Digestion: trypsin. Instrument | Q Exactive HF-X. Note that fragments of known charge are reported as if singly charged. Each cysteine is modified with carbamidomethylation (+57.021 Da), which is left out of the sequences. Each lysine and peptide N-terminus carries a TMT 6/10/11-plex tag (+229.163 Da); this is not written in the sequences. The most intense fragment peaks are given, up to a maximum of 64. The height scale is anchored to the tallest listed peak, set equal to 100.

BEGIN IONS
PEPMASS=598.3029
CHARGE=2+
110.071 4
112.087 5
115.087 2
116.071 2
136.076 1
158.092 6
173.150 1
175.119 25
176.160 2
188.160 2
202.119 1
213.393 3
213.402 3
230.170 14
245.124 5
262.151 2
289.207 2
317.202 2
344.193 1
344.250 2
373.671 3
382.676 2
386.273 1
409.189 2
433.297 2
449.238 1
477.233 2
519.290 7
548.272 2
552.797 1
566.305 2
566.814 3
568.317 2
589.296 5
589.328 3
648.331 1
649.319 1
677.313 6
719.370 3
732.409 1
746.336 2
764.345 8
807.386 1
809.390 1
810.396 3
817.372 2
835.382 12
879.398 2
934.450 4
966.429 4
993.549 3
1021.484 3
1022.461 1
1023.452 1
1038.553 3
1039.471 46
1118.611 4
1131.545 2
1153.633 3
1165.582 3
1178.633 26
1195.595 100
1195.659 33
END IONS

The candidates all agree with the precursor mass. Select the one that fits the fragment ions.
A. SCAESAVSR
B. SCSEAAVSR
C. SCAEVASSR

SCAESAVSR (A). Tally of matched b and y ions: 14 for A, 10 for B and 12 for C.

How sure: 99%
Assigned peaks: 112.087 R-17 immonium, 158.092 y1-17, 175.119 y1, 230.170 whole tag, 245.124 y2-17, 262.151 y2, 289.207 a1, 317.202 b1, 344.193 y3-17, 449.238 a2, 477.233 b2, 519.290 y5, 548.272 b3, 589.296 prec-18^2, 648.331 y6, 649.319 a4, 677.313 b4, 719.370 y7, 746.336 b5-18, 764.345 b5, 807.386 a6, 817.372 b6-18, 835.382 b6, 879.398 y8, 934.450 b7, 1021.484 b8, 1195.595 prec